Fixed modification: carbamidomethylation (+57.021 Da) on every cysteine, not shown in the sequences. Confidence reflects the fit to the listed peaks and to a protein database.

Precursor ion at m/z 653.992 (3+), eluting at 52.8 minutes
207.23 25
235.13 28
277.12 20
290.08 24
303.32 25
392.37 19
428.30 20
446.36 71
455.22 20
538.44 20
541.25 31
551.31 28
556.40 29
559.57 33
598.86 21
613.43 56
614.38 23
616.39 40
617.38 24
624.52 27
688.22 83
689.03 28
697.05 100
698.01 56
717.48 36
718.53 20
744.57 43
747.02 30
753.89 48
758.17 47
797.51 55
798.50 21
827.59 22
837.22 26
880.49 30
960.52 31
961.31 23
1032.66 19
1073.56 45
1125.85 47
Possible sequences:
* GSYFITSKDN(deam)ETGITGIR (85%)
Molecular formula: C85H134N22O31; Share of listed intensity explained: 39%; Cleavages seen: 7 of 17; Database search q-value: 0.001; Neutral mass: 1958.954 Da
Matched peaks: 446.36 y4+, 559.57 y5+, 616.39 y6+, 717.48 y7+, 697.05 y13++, 753.89 y14++, 455.22 b4+, 758.17 b14++, 837.22 b16++, 428.30 y4-H2O+, 290.08 b3-H2O+, 613.43 b11-H2O++, 718.53 y7+ isotope

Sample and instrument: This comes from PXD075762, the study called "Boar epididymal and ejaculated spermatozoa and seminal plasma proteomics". The sample under study is from Sus scrofa domesticus. Sample details: strain: Pietrain; material: ejaculated spermatozoa; health: mature fertile; fraction: gel band 16; extract: SDS extraction, SDS-PAGE in-gel tryptic digest. The enzyme used for digestion was trypsin. Tandem mass spectra were obtained on LTQ Orbitrap Velos by means of CID fragmentation. Fragments were measured at unit resolution, so match them within 0.5 m/z.